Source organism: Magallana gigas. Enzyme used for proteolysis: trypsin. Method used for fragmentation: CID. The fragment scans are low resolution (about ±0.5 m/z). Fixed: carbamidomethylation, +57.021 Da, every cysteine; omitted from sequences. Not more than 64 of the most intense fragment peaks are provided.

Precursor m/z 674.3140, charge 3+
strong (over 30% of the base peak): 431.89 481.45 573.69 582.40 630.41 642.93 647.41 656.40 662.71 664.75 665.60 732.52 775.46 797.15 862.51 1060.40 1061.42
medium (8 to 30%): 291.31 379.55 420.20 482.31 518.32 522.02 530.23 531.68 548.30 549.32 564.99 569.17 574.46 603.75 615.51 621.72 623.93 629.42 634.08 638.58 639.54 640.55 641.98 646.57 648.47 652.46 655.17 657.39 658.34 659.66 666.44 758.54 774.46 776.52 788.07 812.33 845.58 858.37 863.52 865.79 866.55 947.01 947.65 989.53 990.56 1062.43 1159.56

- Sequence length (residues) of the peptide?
  It has 19 residues.

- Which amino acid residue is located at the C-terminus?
  Lysine, symbol K.

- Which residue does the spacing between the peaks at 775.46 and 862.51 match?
  Gap: 87.05 | Match: serine (S) | Residue mass: 87.03

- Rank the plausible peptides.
  1. (pyro)-QTSEEKGDSDVSQVKEGSK, confident

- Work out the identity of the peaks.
  b10 (1060.40) | y9(2+) (481.45) | y6 (647.41) | y8 (862.51) | y8(2+) (431.89) | y11(2+) (582.40) | b10 13C (1061.42) | y15(2+) (797.15) | y14(2+) (732.52) | y6-NH3 (630.41) | y7 (775.46) | y5 (548.30) | y8 13C (863.52) | b8 (858.37) | y6 13C (648.47) | y6-H2O (629.42) | b12(2+) (623.93) | y3 (291.31) | y4 (420.20) | y7 13C (776.52) | y5 13C (549.32) | b11 (1159.56)

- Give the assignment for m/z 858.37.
  The peak at m/z 858.37 is b8: the first 8 residues (QTSEEKGD), charge 1+.